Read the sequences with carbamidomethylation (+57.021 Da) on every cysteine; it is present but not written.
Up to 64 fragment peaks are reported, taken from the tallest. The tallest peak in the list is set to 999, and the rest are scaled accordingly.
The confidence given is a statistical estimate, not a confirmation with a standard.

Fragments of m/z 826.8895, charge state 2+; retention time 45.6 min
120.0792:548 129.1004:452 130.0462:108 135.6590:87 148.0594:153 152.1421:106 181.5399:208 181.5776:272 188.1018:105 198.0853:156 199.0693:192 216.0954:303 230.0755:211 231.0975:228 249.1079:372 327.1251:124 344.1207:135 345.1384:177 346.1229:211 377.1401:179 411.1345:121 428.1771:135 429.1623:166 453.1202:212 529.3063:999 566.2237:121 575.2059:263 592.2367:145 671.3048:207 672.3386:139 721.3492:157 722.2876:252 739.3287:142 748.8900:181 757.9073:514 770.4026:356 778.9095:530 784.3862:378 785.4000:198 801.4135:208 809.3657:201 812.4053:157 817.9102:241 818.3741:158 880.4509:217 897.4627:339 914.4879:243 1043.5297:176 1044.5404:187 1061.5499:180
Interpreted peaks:
m/z 120.0792: imm(F)
m/z 784.3862: b7-NH3
m/z 249.1079: y2
m/z 897.4627: b8-NH3
m/z 216.0954: b2
m/z 914.4879: b8
m/z 231.0975: y2-H2O
m/z 230.0755: internal ND
m/z 346.1229: y3-NH3
m/z 801.4135: b7
m/z 671.3048: b6-NH3
m/z 199.0693: b2-NH3
m/z 1044.5404: b9-NH3
m/z 1061.5499: b9
m/z 377.1401: internal FND
m/z 345.1384: b3
m/z 1043.5297: b9-H2O
m/z 429.1623: b4-NH3
m/z 818.3741: precursor-NH3++
m/z 198.0853: b2-H2O
m/z 148.0594: y1
m/z 428.1771: b4-H2O
m/z 344.1207: internal NDN
m/z 327.1251: b3-H2O
m/z 188.1018: a2
Proposed peptide: QSETKNLLFNDNTE
Estimated confidence: 99%
Monoisotopic mass: 1651.7689 Da
Precursor mass error: -2.7 ppm
Matched intensity: 46%
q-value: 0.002
Neutral mass: 1651.764 Da

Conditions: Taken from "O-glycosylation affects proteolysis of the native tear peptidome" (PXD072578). Origin (species): Homo sapiens. Conditions of this sample: material: tear fluid; extract: endogenous peptides (10 kDa filtrate). Prep note: protease digestion skipped. The mass spectrometer used was Orbitrap Eclipse, with HCD as the fragmentation method.